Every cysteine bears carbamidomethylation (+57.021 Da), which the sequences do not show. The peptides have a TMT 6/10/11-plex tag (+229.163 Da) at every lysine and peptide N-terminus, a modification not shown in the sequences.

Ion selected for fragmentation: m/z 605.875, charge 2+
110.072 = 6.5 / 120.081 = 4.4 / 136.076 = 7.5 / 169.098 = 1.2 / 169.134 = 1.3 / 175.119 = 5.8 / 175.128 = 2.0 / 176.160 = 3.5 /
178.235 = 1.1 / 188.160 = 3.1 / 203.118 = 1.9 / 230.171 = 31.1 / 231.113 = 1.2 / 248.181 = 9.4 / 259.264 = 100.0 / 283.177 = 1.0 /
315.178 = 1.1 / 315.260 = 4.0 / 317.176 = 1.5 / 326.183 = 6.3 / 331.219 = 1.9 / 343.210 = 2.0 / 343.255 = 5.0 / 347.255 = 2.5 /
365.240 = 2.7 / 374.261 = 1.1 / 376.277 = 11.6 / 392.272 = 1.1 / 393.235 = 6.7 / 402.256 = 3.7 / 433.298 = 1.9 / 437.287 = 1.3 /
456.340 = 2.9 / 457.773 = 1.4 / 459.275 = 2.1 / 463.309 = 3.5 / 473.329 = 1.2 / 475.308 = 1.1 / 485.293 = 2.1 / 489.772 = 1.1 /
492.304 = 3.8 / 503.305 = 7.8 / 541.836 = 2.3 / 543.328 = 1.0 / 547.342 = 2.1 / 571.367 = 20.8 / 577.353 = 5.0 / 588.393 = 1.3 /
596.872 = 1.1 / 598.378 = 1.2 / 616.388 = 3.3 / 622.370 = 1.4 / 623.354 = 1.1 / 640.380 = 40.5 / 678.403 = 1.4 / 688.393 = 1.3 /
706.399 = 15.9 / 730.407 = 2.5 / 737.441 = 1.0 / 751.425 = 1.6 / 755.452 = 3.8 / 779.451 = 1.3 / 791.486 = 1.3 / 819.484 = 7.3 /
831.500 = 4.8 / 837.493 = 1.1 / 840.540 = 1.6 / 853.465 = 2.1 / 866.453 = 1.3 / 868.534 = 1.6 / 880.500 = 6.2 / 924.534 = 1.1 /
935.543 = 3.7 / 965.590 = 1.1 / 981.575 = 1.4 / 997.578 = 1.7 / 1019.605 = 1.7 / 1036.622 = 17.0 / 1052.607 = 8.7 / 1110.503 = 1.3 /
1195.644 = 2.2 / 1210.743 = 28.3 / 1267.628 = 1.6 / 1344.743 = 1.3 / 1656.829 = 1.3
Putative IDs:
1. ILDPSLPAR | 65%
2. LLDPSLPAR | 30%
Neutral mass: 1209.735 Da
Fragment assignments for the leading candidate: y1 = 175.119, tag ion = 230.171, a1 = 315.260, y3-17 = 326.183, y3 = 343.210, b1 = 343.255, b2 = 456.340, y5 = 543.328, b3 = 571.367, precursor-18^2+ = 596.872, y6-18 = 622.370, y6-17 = 623.354, y6 = 640.380, b5-18 = 737.441, b5 = 755.452, a6 = 840.540, b6 = 868.534, b7 = 965.590, b8 = 1036.622, precursor = 1210.743

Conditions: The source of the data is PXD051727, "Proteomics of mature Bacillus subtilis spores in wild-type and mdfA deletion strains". The specimen is from Bacillus subtilis PY79. The sample was digested using trypsin. Instrument for these spectra: Orbitrap Fusion.